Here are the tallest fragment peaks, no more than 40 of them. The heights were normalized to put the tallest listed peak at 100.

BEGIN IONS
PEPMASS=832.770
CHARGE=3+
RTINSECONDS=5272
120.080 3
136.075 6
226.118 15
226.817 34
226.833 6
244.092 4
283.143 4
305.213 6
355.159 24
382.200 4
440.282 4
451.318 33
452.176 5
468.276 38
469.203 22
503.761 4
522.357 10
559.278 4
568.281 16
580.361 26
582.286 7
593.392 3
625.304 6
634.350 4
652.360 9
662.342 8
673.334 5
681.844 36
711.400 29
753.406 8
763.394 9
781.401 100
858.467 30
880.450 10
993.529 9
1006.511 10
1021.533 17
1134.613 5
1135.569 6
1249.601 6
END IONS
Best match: (tmtpro)-YPSEPQENLLYFMEK(tmtpro), probability 99%
PTMs: a TMTpro tag on the N-terminus and a TMTpro tag on K15; Formula: C103[13C]14H176N20[15N]4O33S; Monoisotopic mass: 2495.2903 Da; Matched intensity: 71%; Bond coverage: 11 of 14; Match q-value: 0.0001; Observed mass: 2495.288 Da
Ions assigned: immonium F = 120.080, immonium Y = 136.075, internal-PQ = 226.118, internal-EN = 244.092, whole tag = 305.213, internal-EPQ = 355.159, a1 = 440.282, y1 = 451.318, b1 = 468.276, internal-PQEN = 469.203, y2 = 580.361, internal-PQENL = 582.286, b3-H2O = 634.350, b3 = 652.360, y3 = 711.400, a4 = 753.406, b4-H2O = 763.394, b4 = 781.401, y4 = 858.467, b6 = 1006.511, y5 = 1021.533, y6 = 1134.613, b8 = 1249.601

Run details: The proteins were cleaved with trypsin. The instrument was Orbitrap Fusion Lumos.